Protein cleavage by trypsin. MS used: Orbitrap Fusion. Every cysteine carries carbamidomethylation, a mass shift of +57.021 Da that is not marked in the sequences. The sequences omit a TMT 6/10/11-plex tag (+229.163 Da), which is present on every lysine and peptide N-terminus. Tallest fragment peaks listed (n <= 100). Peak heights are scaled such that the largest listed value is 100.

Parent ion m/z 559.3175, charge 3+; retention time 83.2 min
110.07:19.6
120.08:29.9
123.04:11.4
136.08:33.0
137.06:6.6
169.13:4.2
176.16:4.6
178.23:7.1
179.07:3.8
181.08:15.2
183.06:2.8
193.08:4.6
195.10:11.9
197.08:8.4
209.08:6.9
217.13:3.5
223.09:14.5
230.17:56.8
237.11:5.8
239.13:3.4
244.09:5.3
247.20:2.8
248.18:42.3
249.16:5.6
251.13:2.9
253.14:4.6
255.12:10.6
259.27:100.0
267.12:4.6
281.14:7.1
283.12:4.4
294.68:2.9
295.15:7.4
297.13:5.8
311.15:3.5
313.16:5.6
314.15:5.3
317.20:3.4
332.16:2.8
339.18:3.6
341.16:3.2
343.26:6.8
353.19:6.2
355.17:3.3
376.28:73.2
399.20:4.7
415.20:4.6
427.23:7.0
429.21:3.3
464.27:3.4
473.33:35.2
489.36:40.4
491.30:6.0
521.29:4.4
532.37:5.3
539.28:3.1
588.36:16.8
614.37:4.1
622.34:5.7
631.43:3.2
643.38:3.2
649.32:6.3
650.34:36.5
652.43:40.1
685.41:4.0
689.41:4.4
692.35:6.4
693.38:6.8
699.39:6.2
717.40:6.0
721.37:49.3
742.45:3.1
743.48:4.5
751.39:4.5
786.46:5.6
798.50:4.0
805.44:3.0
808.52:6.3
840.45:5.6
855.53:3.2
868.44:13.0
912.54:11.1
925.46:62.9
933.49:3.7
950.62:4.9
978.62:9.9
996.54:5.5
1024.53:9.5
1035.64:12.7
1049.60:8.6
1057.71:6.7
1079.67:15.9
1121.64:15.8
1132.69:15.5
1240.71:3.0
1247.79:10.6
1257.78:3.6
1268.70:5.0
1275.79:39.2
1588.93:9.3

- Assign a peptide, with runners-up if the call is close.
  SFGEAFGVYIK, very strong

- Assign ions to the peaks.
  F immonium 120.08, Y immonium 136.08, tag ion 230.17, b1 317.20, y1 376.28, b2 464.27, y2 489.36, b3 521.29, a4 622.34, b4 650.34, y3 652.43, a5 693.38, b5 721.37, y5 808.52, a6 840.45, b6 868.44, b7 925.46, a8 996.54, b8 1024.53